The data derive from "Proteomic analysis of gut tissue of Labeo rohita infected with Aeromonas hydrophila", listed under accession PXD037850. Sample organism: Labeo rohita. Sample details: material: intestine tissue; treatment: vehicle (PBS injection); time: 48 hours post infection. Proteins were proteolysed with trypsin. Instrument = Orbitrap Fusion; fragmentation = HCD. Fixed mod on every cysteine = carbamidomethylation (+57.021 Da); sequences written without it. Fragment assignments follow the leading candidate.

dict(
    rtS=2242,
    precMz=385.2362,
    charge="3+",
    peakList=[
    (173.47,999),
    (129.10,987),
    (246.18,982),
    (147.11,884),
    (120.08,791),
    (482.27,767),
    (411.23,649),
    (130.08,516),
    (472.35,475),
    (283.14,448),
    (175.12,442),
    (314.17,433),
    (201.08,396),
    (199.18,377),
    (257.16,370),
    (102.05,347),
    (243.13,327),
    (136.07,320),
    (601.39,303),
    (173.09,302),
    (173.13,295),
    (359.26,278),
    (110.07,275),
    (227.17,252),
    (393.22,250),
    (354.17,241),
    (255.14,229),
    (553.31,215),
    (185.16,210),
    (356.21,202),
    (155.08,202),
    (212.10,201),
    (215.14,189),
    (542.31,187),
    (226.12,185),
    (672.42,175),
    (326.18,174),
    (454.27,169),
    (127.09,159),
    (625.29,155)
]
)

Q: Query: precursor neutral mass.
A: 1152.687 Da, the result of (m/z minus 1.00728) times 3.

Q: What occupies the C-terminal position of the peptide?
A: K, lysine.

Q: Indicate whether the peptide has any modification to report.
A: No, there is none to report.

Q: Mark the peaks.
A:
147.11 → y1
246.18 → y2
359.26 → y3
472.35 → y4
601.39 → y5
672.42 → y6
257.16 → b3
411.23 → b5
482.27 → b6
553.31 → b7
129.10 → y1-H2O
130.08 → y1-NH3
120.08 → b3-H2O(2+)
393.22 → b5-H2O
454.27 → a6
127.09 → internal GP-CO
155.08 → internal GP
173.09 → internal AE-CO
199.18 → internal LI-CO
201.08 → internal AE
212.10 → internal GPG
215.14 → internal EL-CO
226.12 → internal AGP
227.17 → internal LI
243.13 → internal EL
283.14 → internal AGPG
314.17 → internal AEL
356.21 → internal ELI
102.05 → E immonium

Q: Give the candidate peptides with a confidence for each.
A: KAGPGAAELIVK - secure, 99%

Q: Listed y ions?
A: y1, y2, y3, y4, y5 and y6.

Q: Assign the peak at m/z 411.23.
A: m/z 411.23 = b5; the first 5 residues (KAGPG), charge 1+.